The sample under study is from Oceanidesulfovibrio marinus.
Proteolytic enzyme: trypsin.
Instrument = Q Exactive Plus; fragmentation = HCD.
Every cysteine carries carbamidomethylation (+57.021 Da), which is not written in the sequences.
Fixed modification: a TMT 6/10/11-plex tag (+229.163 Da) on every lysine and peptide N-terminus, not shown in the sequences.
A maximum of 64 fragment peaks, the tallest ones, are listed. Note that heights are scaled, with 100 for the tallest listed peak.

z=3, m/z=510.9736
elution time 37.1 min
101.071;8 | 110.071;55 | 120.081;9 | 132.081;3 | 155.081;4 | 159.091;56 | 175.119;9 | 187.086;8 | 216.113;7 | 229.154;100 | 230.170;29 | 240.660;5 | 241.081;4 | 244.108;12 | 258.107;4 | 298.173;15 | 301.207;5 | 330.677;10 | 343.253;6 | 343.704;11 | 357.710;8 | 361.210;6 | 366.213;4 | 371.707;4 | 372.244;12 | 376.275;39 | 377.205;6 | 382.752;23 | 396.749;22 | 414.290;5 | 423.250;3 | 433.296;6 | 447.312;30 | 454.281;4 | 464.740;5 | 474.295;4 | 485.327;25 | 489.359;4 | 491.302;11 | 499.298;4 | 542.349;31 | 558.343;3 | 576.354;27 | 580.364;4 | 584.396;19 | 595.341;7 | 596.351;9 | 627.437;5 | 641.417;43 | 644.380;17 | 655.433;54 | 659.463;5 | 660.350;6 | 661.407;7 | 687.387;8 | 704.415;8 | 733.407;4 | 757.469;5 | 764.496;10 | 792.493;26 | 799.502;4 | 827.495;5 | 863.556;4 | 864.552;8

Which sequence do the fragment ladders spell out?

Charge 3+ and m/z 510.9736 put the neutral mass of the precursor at 1529.899 Da.

We read the y series from the C-terminus, starting from water plus a proton (19.018):
y1 376.275: +357.257 = K(+229.16)
y2 447.312: +71.037 = A
y3 576.354: +129.042 = E
y4 704.415: +128.061 = Q
From the last y ion to the whole peptide (MH+): 826.49 = a stretch that the mass alone does not identify

b series read N-terminus first; origin at a proton (1.007):
b1 301.207: +300.200 = A with the terminal +229.16
b2 372.244: +71.037 = A
b3 485.327: +113.083 = L/I
b4 584.396: +99.069 = V
b5 641.417: +57.021 = G
b6 827.495: +186.078 = W

Peptide match AAIVGWQEAK; calc. mass 1529.897 Da. Telling L from I takes more than these masses.

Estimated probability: 99%
Fragment ions: 101.071 = imm Q, 159.091 = imm W, 230.170 = tag ion, 301.207 = b1, 343.704 = y4-H2O(2+), 372.244 = b2, 376.275 = y1, 447.312 = y2, 485.327 = b3, 558.343 = y3-H2O, 576.354 = y3, 584.396 = b4, 641.417 = b5, 687.387 = y4-NH3, 704.415 = y4, 799.502 = a6, 827.495 = b6